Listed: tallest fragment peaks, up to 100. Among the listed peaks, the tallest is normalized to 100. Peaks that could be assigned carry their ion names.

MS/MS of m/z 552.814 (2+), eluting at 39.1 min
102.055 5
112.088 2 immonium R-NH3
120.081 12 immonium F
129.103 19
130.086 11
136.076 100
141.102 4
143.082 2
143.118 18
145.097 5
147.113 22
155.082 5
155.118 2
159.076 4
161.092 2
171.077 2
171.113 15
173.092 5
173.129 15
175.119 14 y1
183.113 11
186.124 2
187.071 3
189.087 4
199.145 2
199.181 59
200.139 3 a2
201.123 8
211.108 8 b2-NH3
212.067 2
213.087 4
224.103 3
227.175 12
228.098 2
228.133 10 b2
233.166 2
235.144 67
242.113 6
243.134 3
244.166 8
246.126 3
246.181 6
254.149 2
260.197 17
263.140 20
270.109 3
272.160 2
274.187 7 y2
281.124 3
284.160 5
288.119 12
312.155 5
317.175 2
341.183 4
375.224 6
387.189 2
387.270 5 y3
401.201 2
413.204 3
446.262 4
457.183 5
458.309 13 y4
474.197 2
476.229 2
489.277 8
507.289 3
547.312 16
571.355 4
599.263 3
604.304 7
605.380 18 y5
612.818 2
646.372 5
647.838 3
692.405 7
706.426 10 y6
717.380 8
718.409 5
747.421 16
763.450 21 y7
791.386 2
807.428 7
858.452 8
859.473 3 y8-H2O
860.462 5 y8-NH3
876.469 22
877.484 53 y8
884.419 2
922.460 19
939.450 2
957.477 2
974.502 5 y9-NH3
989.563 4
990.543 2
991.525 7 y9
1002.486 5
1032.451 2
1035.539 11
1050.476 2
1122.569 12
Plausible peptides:
1. LNNGTFAIVR (0.99)
Mods: none
Chemical formula: C49H81N15O14
Calculated mass: 1103.6087 Da
Explained intensity: 21%
Source protein: Lipoprotein (TPE_2011, S5ZVZ0)
Residues: 306-315
Neutral mass: 1103.613 Da
Likely co-fragmented peptide: IIETVTADLK [z=2] - 147.11: y1 | 227.18: b2 | 260.20: y2 | 375.22: y3 | 446.26: y4 | 547.31: y5 | 747.42: y7 | 876.47: y8

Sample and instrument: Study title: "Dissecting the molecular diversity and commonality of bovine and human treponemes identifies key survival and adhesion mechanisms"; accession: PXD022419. The sample: organism: Treponema pedis; material: cell pellet. The peptides come from proteins digested with trypsin. Run on Q Exactive.